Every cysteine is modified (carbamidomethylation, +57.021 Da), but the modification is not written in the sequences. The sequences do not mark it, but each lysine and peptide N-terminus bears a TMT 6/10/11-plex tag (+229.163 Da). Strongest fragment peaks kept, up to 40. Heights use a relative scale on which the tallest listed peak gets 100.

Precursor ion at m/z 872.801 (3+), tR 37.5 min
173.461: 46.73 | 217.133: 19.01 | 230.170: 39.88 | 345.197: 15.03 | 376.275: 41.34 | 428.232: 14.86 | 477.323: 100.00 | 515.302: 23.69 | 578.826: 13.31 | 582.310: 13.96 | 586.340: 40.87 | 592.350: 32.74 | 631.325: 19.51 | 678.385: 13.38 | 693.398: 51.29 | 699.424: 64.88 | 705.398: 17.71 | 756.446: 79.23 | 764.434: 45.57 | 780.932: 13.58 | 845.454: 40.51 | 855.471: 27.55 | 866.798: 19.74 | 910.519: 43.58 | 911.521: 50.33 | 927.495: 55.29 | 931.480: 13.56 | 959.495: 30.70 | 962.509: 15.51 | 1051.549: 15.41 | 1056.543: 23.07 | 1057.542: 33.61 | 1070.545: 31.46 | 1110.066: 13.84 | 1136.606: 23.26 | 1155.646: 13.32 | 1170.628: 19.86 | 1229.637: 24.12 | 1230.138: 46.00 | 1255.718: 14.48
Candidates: {"DGLALGPGPFVTALEYATDTK plus a sodium ion in place of a proton (+21.982 Da), site not determined": 0.90}
Source protein: Haloacid dehalogenase-like hydrolase domain-containing protein 2 (HDHD2, Q9H0R4) | Protein positions: 153-173 | Protein's organism: Homo sapiens | Observed mass: 2615.381 Da
Labelled peaks: 230.170 = tag ion, 345.197 = b1+, 376.275 = y1+, 477.323 = y2+, 515.302 = b3+, 586.340 = b4+, 592.350 = y3+, 693.398 = y4+, 699.424 = b5+, 756.446 = b6+, 764.434 = y5+, 866.798 = prec-H2O+++, 910.519 = b8+, 911.521 = b8+ isotope, 927.495 = y6+, 959.495 = y16++, 1051.549 = y18++, 1136.606 = y20++

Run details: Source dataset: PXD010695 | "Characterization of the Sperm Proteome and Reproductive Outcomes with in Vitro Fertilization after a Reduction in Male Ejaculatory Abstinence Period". In terms of species, the sample is from Homo sapiens. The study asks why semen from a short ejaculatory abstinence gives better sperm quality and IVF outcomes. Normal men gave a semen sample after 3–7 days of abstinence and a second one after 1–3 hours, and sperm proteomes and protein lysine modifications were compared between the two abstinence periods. Sample conditions: material: sperm from semen; clinical group: normal. Protein digestion was performed with trypsin. Mass spectrometer Orbitrap Fusion, fragmentation HCD.